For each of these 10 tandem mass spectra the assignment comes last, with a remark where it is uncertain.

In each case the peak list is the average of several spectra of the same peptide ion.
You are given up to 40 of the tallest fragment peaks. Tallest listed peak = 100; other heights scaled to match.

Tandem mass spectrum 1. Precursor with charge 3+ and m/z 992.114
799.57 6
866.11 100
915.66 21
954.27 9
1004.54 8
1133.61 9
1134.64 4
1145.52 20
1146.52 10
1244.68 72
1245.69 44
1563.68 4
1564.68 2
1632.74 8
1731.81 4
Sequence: KEELGELFAQVPS[Phospho]M[Oxidation]GEEGGDADLSIEK - weak; KEELGELFAQVPSM[Oxidation]GEEGGDADLS[Phospho]IEK - very weak
Localization is not certain.
Peak assignments under the best match:
b7+: 799.57
y16++: 866.11
y17++: 915.66
y10+: 1004.54
y11+: 1133.61
y11+ M+1: 1134.64
b11+: 1244.68
b11+ M+1: 1245.69
y16-H3PO4+: 1632.74
y17-H3PO4+: 1731.81

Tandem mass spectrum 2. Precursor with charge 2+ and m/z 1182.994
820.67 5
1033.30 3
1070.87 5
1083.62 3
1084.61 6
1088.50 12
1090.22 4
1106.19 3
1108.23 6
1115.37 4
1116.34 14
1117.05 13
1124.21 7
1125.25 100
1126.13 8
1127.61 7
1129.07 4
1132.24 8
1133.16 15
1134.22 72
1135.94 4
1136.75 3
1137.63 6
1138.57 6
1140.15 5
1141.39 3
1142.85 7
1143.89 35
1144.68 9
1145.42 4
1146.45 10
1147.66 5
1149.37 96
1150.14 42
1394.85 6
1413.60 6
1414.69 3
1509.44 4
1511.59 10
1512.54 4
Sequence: EGNYFDKPLDNMNS[Phospho]NELER - strong
Share of listed intensity explained: 18%
Peak assignments:
y9-H3PO4+: 1088.50
precursor-H3PO4++: 1134.22
y12-H3PO4+: 1413.60
y12+: 1511.59
y12+ M+1: 1512.54

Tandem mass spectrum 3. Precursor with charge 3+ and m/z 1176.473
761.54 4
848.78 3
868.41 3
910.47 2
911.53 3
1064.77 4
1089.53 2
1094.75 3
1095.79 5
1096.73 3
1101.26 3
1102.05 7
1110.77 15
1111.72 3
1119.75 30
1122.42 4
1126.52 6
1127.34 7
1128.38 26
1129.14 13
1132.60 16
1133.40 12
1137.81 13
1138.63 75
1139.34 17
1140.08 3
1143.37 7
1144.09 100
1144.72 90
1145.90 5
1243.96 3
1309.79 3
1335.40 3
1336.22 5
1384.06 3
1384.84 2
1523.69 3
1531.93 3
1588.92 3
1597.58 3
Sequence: THEGNNEKHEMSENDINS[Phospho]NNNYDNNKEEK - very weak; THEGNNEKHEMS[Phospho]ENDINSNNNYDNNKEEK - very weak; THEGNNEKHEMSENDINSNNNY[Phospho]DNNKEEK - very weak
Localization is not certain.
Peak assignments under the best match:
y6+: 761.54
b8+: 910.47
y18++: 1110.77
b20-H3PO4++: 1139.34
precursor-H3PO4+++: 1144.09
y21++: 1309.79
b23-H3PO4++: 1335.40
b23++: 1384.06
b13+: 1523.69
y26-H3PO4++: 1531.93

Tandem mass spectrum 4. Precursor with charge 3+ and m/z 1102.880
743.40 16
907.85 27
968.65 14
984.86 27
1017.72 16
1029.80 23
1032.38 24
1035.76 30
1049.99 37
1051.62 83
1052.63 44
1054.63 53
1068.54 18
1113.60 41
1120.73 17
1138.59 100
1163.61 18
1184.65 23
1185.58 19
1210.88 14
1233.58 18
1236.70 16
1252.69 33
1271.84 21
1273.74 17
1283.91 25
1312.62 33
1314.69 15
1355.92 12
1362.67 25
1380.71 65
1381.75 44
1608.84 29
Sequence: SNPSDLEKEIAQC[Carbamidomethyl]LLDIELSSSSDIKTDAK - strong
Share of listed intensity explained: 64%
Peak assignments:
b7+: 743.40
b16++: 907.85
y10+: 1051.62
y10+ M+1: 1052.63
b29+++: 1054.63
b10+: 1113.60
y11+: 1138.59
b11+: 1184.65
b11+ M+1: 1185.58
y12-H2O+: 1233.58
y23-H2O++: 1273.74
b12+: 1312.62
y13-H2O+: 1362.67
y13+: 1380.71
y13+ M+1: 1381.75
y15+: 1608.84

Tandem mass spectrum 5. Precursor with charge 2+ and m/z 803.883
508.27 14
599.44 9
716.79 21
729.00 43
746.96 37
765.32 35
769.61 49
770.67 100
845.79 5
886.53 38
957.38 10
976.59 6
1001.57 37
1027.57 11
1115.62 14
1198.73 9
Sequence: SSHT[Phospho]LDNKELQVR - weak; S[Phospho]SHTLDNKELQVR - very weak; SS[Phospho]HTLDNKELQVR - very weak
Localization is not certain.
Peak assignments under the best match:
b5-H3PO4+: 508.27
y10-H3PO4++: 599.44
y11++ or b12++: 716.79
y7+: 886.53
y8+: 1001.57

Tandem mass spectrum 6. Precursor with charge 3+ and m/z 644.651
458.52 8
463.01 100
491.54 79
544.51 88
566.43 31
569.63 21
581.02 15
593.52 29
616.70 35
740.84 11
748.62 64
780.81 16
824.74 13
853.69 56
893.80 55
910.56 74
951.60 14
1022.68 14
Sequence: KRLS[Phospho]VSAEAYGDWNKK - weak; KRLSVS[Phospho]AEAYGDWNKK - weak
Localization is not certain.
Peak assignments under the best match:
b9-H3PO4++: 463.01
y8++: 491.54
b10-H3PO4++: 544.51
b5-H3PO4+: 566.43
y15-H3PO4+++: 569.63
b10++: 593.52
b14-H3PO4++: 780.81
y14++: 824.74
y15-H3PO4++ or b8-H3PO4+: 853.69
b15++: 893.80
y7+: 910.56
b8+: 951.60
b9+: 1022.68

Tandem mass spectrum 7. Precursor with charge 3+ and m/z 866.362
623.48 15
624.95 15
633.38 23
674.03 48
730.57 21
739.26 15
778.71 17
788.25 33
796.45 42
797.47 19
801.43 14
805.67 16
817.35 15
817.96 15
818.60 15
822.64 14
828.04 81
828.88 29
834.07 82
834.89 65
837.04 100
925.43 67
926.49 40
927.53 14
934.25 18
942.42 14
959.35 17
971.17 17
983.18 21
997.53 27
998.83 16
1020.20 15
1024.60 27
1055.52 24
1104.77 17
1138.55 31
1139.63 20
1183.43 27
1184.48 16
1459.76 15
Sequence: HYES[Phospho]DTELQYLNVEYNQDEK - weak; HY[Phospho]ESDTELQYLNVEYNQDEK - very weak; HYESDT[Phospho]ELQYLNVEYNQDEK - very weak
Localization is not certain.
Peak assignments under the best match:
b10-H3PO4++: 624.95
y5+: 633.38
b10++: 674.03
b11++: 730.57
b13-H3PO4++: 788.25
y6+: 796.45
y6+ M+1: 797.47
precursor-H3PO4+++: 834.07
b13++: 837.04
y7+: 925.43
y7+ M+1: 926.49
b15-H3PO4++: 934.25
b7+: 942.42
b15++: 983.18
y8+: 1024.60
y9+: 1138.55
y9+ M+1: 1139.63
b9+: 1183.43
b9+ M+1: 1184.48
b11+: 1459.76

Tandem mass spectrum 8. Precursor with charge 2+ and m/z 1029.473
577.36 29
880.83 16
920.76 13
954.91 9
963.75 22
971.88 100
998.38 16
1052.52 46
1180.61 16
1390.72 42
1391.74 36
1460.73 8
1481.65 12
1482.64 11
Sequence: ISNSVS[Phospho]PLKDMNDIMSAR - weak; ISNS[Phospho]VSPLKDMNDIMSAR - very weak; IS[Phospho]NSVSPLKDMNDIMSAR - very weak
Localization is not certain.
Peak assignments under the best match:
y5+: 577.36
y16-H3PO4++: 880.83
y9+: 1052.52
y10+: 1180.61
y12+: 1390.72
y12+ M+1: 1391.74
b13+: 1481.65
b13+ M+1: 1482.64

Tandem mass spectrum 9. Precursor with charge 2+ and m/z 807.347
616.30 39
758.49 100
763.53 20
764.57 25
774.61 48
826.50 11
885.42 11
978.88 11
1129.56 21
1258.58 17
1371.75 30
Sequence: NNNDLVQSIMELS[Phospho]G - strong
Share of listed intensity explained: 65%
Peak assignments:
y5+: 616.30
precursor-H3PO4++: 758.49
b8+: 885.42
b10+: 1129.56
b11+: 1258.58
b12+: 1371.75

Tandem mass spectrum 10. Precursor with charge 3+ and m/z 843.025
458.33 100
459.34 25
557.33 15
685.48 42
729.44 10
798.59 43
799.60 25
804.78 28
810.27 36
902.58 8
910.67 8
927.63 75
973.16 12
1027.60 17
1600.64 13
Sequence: C[Pyro-carbamidomethyl]LNDVNDS[Phospho]EYNNVEINIPWR - weak; C[Pyro-carbamidomethyl]LNDVNDSEY[Phospho]NNVEINIPWR - very weak
Localization is not certain.
Peak assignments under the best match:
y3+: 458.33
y3+ M+1: 459.34
a5+: 557.33
y5+: 685.48
y6+: 798.59
y6+ M+1: 799.60
precursor-H3PO4+++: 810.27
y7-NH3+: 910.67
y7+: 927.63
b13+: 1600.64

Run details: Species sampled: Plasmodium falciparum. The fragmentation method was CID. The fragment scans are low resolution (about ±0.5 m/z).